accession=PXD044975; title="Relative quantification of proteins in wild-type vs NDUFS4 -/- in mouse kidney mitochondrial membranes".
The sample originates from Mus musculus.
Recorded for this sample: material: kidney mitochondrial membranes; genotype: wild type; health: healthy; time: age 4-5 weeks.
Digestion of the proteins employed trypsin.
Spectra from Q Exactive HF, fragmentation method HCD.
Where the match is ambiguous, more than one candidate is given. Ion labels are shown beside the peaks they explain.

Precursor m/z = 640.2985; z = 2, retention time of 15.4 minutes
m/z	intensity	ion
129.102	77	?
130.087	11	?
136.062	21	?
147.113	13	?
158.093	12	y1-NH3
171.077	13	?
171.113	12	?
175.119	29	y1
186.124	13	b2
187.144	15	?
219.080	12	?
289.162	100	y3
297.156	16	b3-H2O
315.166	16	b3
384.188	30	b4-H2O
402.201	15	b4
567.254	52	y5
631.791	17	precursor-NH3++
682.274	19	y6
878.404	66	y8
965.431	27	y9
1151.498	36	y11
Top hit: KGESPVDYDGGR 99%
Chemical formula: C53H82N16O21; Backbone bonds with an ion: 8 of 11; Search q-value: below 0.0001; Protein's organism: Mus musculus; Termini: one end was not made by the enzyme; Residues the ladder does not order: P5-V6, Y8-D9